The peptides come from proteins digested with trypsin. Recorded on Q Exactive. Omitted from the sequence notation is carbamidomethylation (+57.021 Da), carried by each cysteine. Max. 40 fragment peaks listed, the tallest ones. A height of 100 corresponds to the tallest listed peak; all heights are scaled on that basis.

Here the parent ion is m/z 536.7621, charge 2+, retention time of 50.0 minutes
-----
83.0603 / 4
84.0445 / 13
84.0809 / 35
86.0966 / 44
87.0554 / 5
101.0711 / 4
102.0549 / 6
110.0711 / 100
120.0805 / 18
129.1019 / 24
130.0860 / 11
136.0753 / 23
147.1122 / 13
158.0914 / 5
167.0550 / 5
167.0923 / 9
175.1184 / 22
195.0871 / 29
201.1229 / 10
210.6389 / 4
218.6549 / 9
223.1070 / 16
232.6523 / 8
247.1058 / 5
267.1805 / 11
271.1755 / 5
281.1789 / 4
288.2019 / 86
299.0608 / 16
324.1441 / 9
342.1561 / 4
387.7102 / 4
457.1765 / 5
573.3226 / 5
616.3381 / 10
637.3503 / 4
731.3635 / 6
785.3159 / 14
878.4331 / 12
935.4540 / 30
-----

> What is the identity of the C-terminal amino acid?
R (arginine).

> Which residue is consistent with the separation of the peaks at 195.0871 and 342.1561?
Gap: 147.0690 | Match: phenylalanine (F) | Residue mass: 147.0684

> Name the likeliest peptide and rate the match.
HGFDNVDIR
Posterior probability: 0.99
Other contenders: none

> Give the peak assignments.
110.0711 -> Imm-H, 288.2019 -> y2, 86.0966 -> Imm-L/I, 935.4540 -> y8, 195.0871 -> b2, 175.1184 -> y1, 120.0805 -> Imm-F, 785.3159 -> b7, 878.4331 -> y7, 616.3381 -> y5, 167.0923 -> a2, 324.1441 -> b3-H2O, 731.3635 -> y6, 87.0554 -> Imm-N, 271.1755 -> y2-NH3, 457.1765 -> b4, 158.0914 -> y1-NH3, 342.1561 -> b3

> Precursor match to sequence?
The calculated m/z equals 536.7622; accordingly, the error equals -0.1 ppm.

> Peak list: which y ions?
y1, y2, y5, y6, y7 and y8.

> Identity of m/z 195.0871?
Ion: b2. m/z: 195.0871. Corresponds to the first 2 residues (HG), charge 1+.

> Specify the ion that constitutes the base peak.
What appears at m/z 110.0711 is Imm-H, namely the immonium ion of histidine.